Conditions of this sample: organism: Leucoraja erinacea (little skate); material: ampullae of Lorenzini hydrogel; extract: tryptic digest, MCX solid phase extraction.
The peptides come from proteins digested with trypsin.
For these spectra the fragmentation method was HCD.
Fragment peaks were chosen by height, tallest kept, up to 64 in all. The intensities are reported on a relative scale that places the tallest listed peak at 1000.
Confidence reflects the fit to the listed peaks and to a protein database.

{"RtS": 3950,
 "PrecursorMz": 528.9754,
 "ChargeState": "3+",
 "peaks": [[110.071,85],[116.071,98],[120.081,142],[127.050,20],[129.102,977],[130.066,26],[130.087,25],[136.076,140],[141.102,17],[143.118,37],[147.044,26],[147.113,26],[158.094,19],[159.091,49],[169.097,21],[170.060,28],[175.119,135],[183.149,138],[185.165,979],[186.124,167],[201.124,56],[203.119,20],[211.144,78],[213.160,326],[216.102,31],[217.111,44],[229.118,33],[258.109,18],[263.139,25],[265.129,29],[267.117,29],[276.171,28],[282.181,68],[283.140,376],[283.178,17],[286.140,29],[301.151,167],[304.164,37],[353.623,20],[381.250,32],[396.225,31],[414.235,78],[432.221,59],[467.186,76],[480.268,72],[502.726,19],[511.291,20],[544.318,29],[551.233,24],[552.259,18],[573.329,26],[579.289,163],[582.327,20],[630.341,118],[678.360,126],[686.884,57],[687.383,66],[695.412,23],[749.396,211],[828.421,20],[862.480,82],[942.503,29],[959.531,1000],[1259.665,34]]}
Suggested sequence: LVIN(deam)GKPIAVFQER [90%]
Modifications: deamidation on N4 | Formula: C73H121N19O20 | Theoretical neutral mass: 1583.9035 Da | Precursor error: +0.5 ppm | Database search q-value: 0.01 | Observed mass: 1583.904 Da | Stretches of unproven order: L1-V2, N4-G5
Identified fragments:
Imm-F: 120.08
y1-NH3: 158.09
y1: 175.12
PI-CO internal: 183.15
a2: 185.17
GK internal: 186.12
IN(deam)-CO internal: 201.12
PI internal: 211.14
b2: 213.16
IN(deam) internal: 229.12
QE internal: 258.11
PIA internal: 282.18
GKP internal: 283.18
IN(deam)G internal: 286.14
N(deam)GK internal: 301.15
y2: 304.16
PIAV internal: 381.25
IN(deam)GK internal: 414.24
y3: 432.22
y8^2: 480.27
y9^2: 544.32
y4: 579.29
y11^2: 630.34
y5: 678.36
y12^2: 686.88
y12^2 13C: 687.38
y6: 749.40
y7: 862.48
y8-NH3: 942.50
y8: 959.53
y11: 1259.67